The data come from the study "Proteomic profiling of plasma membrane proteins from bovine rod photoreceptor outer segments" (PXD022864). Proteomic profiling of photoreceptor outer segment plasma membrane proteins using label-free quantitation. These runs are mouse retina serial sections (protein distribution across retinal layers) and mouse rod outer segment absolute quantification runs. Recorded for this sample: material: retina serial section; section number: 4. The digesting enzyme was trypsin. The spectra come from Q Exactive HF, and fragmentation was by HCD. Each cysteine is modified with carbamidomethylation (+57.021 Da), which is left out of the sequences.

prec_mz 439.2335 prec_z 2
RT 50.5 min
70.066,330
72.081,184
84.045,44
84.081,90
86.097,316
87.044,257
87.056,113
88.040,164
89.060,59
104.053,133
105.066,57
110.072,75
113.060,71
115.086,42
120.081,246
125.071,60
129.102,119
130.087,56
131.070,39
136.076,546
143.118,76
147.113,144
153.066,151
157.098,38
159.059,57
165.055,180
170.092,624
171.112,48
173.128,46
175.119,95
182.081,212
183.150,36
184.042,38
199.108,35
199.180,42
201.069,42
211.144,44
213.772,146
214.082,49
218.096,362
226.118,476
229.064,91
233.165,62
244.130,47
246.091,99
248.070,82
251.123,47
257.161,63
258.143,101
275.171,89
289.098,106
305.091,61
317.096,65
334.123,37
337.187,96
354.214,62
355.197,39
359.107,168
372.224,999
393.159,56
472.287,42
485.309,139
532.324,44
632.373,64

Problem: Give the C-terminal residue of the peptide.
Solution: Lysine, written K.

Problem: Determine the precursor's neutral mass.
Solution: A neutral mass of 876.452 Da follows from (m/z − 1.00728) × 2.

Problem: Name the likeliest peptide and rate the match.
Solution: NMFLPQK
Est. probability: 99%

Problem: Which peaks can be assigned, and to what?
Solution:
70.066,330 immonium P
72.081,184 unknown
84.045,44 immonium Q-NH3
84.081,90 immonium K-NH3
86.097,316 immonium L/I
87.044,257 unknown
87.056,113 a1
88.040,164 unknown
89.060,59 unknown
104.053,133 immonium M
105.066,57 unknown
110.072,75 unknown
113.060,71 unknown
115.086,42 unknown
120.081,246 immonium F
125.071,60 unknown
129.102,119 y1-H2O
130.087,56 y1-NH3
131.070,39 unknown
136.076,546 unknown
143.118,76 unknown
147.113,144 y1
153.066,151 unknown
157.098,38 unknown
159.059,57 unknown
165.055,180 unknown
170.092,624 unknown
171.112,48 unknown
173.128,46 unknown
175.119,95 unknown
182.081,212 unknown
183.150,36 unknown
184.042,38 unknown
199.108,35 unknown
199.180,42 unknown
201.069,42 unknown
211.144,44 unknown
213.772,146 unknown
214.082,49 unknown
218.096,362 a2
226.118,476 unknown
229.064,91 b2-NH3
233.165,62 unknown
244.130,47 unknown
246.091,99 b2
248.070,82 unknown
251.123,47 unknown
257.161,63 y2-H2O
258.143,101 y2-NH3
275.171,89 y2
289.098,106 unknown
305.091,61 unknown
317.096,65 unknown
334.123,37 unknown
337.187,96 unknown
354.214,62 y3-H2O
355.197,39 y3-NH3
359.107,168 unknown
372.224,999 y3
393.159,56 b3
472.287,42 unknown
485.309,139 y4
532.324,44 unknown
632.373,64 y5

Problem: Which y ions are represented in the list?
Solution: y1, y2, y3, y4 and y5.

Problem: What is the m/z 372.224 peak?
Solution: The peak at m/z 372.224 is the ion y3, which here means the last 3 residues (PQK), charge 1+.

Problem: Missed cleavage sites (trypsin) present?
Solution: No.